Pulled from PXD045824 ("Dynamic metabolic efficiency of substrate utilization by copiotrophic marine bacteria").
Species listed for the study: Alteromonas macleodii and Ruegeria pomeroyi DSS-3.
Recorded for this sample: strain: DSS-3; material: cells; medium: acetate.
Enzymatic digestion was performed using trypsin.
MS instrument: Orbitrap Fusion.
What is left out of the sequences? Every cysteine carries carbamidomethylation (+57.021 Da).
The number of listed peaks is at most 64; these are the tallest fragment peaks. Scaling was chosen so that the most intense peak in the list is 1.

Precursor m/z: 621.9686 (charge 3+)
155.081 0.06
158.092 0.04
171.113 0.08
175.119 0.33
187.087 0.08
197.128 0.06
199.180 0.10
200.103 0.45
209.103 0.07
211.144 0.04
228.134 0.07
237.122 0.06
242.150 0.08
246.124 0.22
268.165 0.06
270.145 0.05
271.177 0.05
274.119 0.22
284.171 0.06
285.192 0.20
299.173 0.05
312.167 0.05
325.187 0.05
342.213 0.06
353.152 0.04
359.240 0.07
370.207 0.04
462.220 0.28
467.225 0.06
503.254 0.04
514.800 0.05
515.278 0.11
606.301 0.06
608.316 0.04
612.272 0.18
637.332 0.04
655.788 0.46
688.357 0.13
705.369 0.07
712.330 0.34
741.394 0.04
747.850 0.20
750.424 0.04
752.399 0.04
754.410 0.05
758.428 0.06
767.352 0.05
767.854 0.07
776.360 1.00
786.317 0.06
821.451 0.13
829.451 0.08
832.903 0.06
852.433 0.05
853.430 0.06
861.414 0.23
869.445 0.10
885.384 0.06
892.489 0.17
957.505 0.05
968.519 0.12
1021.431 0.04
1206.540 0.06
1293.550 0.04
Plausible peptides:
1) AAGLGALSGQDNADRYER	0.99
Modified residues: none | Mass error: -1.7 ppm | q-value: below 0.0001 | Protein: Sarcosine oxidase, alpha subunit family (SPO1746, Q5LSM1) | Taxon: Ruegeria pomeroyi | Precursor neutral mass: 1862.884 Da | Residues whose order the peaks leave open: G9-D11, N12-D14, Y16-E17
Assigned peaks:
- 158.092: y1-17
- 171.113: int GL
- 175.119: y1
- 200.103: b3
- 228.134: int GLG
- 242.150: int AGL
- 299.173: int AGLG
- 312.167: y4^2
- 342.213: a5
- 370.207: b5
- 462.220: y7^2
- 467.225: y3
- 606.301: y4-17
- 612.272: y10^2
- 655.788: y11^2
- 712.330: y12^2
- 747.850: y13^2
- 767.352: y14-18^2
- 767.854: y14-17^2
- 776.360: y14^2
- 832.903: y15^2
- 861.414: y16^2
- 1021.431: y8-17
- 1293.550: y11-17